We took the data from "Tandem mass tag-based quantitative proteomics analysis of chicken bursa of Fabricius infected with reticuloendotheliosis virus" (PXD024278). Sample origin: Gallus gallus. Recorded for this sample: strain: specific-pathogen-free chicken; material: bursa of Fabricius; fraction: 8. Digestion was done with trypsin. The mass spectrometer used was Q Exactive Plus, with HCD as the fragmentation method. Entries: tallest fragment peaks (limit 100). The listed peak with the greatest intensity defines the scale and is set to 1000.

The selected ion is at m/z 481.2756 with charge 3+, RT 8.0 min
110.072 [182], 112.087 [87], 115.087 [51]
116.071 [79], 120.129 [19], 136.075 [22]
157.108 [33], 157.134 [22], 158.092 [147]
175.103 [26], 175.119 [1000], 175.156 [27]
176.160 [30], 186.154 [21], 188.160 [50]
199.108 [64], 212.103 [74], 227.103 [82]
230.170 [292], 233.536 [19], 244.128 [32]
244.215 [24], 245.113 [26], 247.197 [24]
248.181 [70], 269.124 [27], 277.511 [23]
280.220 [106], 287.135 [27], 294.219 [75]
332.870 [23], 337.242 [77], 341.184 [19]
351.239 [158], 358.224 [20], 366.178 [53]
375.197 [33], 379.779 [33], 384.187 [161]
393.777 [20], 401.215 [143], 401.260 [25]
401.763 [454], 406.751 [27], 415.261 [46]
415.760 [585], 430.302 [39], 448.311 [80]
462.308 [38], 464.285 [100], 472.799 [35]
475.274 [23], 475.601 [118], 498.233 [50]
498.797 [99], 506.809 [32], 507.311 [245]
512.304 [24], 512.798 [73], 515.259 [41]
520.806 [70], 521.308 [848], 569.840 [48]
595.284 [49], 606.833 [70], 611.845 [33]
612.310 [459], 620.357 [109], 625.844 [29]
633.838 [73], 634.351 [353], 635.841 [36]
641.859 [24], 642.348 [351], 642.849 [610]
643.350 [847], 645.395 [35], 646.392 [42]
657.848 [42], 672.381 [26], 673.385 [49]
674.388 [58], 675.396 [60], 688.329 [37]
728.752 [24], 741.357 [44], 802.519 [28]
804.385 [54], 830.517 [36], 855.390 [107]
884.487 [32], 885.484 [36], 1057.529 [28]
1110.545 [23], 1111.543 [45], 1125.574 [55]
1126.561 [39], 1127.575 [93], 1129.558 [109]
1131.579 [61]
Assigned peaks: y1 175.119; b5 2+ 521.308; b3 2+ 415.760; y5 612.310; b7 2+ 634.351; whole tag 230.170; y3-NH3 384.187; b2 2+ 351.239; y1-NH3 158.092; y3 401.215; parent-NH3 3+ 475.601; y7 855.390; b4 2+ 464.285; immonium R-NH3 112.087; internal-EP 227.103; b1 2+ 294.219; internal-PN 212.103; b5-NH3 2+ 512.798; internal-EP-CO 199.108; y4-NH3 498.233; y5-NH3 595.284; b6 2+ 569.840; y6 741.357; y4 515.259; b3 830.517; y1-H2O 157.108; b7-NH3 2+ 625.844; a3 802.519; b3-H2O 2+ 406.751; y2-NH3 287.135; b5-H2O 2+ 512.304; parent-H2O 3+ 475.274
Call: (tmt)-K(tmt)NEPNPER
Conf.: almost certain, 99%
Molecular formula: C56[13C]8H106N16[15N]2O19; Error: -2.8 ppm; Bond coverage: 7 of 7; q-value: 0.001; Observed mass: 1440.805 Da